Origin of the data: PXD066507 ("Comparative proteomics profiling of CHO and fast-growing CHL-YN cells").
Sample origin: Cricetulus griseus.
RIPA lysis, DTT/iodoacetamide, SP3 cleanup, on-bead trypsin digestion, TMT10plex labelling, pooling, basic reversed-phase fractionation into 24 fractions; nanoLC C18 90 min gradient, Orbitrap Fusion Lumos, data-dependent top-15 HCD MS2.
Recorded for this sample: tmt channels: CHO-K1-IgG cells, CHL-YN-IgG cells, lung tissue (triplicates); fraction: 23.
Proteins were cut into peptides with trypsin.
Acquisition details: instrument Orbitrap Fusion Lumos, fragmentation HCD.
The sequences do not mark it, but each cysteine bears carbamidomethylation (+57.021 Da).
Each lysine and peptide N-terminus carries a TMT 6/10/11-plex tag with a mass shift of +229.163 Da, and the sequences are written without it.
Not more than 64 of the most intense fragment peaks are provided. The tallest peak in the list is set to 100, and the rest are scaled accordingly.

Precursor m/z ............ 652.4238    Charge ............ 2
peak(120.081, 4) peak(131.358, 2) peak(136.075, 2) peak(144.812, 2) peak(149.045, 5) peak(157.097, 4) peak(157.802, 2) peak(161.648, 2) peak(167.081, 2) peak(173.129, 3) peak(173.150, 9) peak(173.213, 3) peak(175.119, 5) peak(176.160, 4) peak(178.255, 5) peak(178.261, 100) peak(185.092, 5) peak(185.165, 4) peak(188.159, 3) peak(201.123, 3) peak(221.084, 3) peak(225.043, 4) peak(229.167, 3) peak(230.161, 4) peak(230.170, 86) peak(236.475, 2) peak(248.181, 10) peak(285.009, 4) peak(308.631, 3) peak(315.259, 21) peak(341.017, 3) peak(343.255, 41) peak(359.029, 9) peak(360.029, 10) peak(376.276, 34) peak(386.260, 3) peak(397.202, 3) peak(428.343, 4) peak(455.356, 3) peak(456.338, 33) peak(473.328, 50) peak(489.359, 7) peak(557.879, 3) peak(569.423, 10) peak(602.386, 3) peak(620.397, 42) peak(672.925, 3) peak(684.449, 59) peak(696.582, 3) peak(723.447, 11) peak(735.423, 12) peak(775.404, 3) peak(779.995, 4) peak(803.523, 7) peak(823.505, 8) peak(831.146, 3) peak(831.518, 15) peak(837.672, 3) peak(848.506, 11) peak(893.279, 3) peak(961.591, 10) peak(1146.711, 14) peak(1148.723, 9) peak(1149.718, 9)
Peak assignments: 376.276 is y1 +K, 473.328 is y2 +P, 620.397 is y3 +F, 735.423 is y4 +D, 848.506 is y5 +L, 961.591 is y6 +L, 343.255 is b1 +L, 456.338 is b2 +L, 569.423 is b3 +L, 684.449 is b4 +D, 831.518 is b5 +F, 602.386 is y3-H2O, 315.259 is a1, 428.343 is a2, 803.523 is a5, 120.081 is F immonium, 230.170 is whole tag
Potential peptides: {"LLLDFPK": 0.99}
Formula: C58[13C]8H108N10[15N]2O14; Calculated monoisotopic mass: 1302.8317 Da; Error: +1.0 ppm; Matched intensity: 59%; Precursor neutral mass: 1302.833 Da; Order not fixed by the main ion series: none